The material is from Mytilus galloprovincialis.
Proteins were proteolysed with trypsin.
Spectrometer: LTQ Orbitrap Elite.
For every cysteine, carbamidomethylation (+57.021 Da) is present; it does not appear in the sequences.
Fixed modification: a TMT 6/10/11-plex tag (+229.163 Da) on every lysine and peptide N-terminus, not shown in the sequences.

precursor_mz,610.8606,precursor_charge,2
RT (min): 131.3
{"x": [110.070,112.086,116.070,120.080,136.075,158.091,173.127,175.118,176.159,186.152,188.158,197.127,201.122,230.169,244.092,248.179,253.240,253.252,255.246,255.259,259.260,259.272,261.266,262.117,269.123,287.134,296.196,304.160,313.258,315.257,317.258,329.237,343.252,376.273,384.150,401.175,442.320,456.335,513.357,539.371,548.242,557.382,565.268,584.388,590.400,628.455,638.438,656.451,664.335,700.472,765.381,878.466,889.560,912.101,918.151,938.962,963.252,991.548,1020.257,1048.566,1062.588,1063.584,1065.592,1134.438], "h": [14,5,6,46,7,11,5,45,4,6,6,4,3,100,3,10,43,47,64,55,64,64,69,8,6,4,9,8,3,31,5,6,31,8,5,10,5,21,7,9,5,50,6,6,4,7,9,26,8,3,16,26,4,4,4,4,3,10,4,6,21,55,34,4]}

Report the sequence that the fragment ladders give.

Precursor at m/z 610.8606 and 2+, hence neutral mass 1219.707 Da.

Series: y; read from: C-terminus; start: water plus a proton (19.018):
y1 175.118: +156.100 = R
y2 304.160: +129.042 = E
y4 565.268: +261.108 = perhaps F + N (order unknown)
y5 664.335: +99.067 = V
y6 765.381: +101.046 = T
y7 878.466: +113.085 = L/I
Difference between MH+ and the last y ion: 342.25 = L/I with the terminal +229.16

b ladder (N-terminus first), start = proton (1.007):
b1 343.252: +342.245 = L/I with the terminal +229.16
b2 456.335: +113.083 = L/I
b3 557.382: +101.047 = T
b4 656.451: +99.069 = V

Partial sequence: LLTV[261.108 Da]ER. Read L as L or I.

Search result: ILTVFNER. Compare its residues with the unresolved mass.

261.108: FN, 261.111 by calculation
Whole peptide: calculated 1219.713 Da, measured 1219.707.

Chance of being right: 0.99
Peak annotations: 230.169 cleaved tag, 557.382 b3, 120.080 imm. F, 175.118 y1, 343.252 b1, 315.257 a1, 878.466 y7, 656.451 b4, 456.335 b2, 765.381 y6, 158.091 y1-NH3, 401.175 y3-NH3, 539.371 b3-H2O, 638.438 b4-H2O, 664.335 y5, 304.160 y2, 628.455 a4, 565.268 y4, 548.242 y4-NH3, 112.086 imm. R-NH3, 287.134 y2-NH3